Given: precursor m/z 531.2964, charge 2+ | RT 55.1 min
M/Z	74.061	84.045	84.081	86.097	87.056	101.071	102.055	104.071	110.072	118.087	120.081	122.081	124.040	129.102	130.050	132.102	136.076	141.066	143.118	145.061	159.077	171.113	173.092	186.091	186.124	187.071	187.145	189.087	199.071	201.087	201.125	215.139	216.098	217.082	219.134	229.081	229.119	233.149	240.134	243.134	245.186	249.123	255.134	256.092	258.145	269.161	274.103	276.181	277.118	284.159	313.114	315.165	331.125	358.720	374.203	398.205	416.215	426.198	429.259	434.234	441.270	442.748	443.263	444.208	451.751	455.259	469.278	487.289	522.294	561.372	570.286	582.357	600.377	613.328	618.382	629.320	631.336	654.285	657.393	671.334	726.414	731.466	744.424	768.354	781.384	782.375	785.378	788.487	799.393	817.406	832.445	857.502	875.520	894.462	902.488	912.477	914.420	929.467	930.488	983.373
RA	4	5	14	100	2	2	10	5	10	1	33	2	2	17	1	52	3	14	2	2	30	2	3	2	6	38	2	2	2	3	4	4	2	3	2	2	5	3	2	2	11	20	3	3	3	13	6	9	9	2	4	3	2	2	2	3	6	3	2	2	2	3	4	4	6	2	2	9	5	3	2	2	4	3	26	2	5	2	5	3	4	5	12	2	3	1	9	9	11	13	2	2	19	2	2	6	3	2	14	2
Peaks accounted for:
mz,ion
132.10,y1 +I
245.19,y2 +L
618.38,y6
731.47,y7 +L
788.49,y8 +G
875.52,y9 +S
187.07,b2 +GE
274.10,b3 +S
331.13,b4 +G
444.21,b5 +L
629.32,b7 +GK
315.17,b7++
817.41,b9 +ST
930.49,b10 +L
600.38,y6-H2O
857.50,y9-H2O
429.26,y9-H2O++
256.09,b3-H2O
313.11,b4-H2O
426.20,b5-H2O
799.39,b9-H2O
912.48,b10-H2O
159.08,a2
416.22,a5
902.49,a10
522.29,parent-H2O++
143.12,internal GL-CO
145.06,internal SG
171.11,internal GL
186.12,internal GK
187.15,internal TL-CO
189.09,internal ST
199.07,internal ES-H2O
215.14,internal TL
217.08,internal ES
240.13,internal SGL-H2O
258.15,internal SGL
374.20,internal GKST
74.06,imm T
84.05,imm E-H2O
84.08,imm K-NH3
86.10,imm L/I
102.06,imm E
Assignment: GESGLGKSTLI, 99%
Elemental formula: C45H80N12O17
Monoisotopic mass: 1060.5764 Da
Mass error: +1.7 ppm
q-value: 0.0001

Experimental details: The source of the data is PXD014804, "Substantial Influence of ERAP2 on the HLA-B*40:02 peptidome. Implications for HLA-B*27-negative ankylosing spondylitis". The material is from Homo sapiens. Conditions of this sample: strain: HMy2.C1R transfected with HLA-B*40:02; material: B lymphoblastoid cells; extract: HLA class I-bound peptides (W6/32 immunoaffinity, acid elution). These peptides were analyzed without prior protease digestion. MS/MS on Q Exactive, fragmentation by HCD.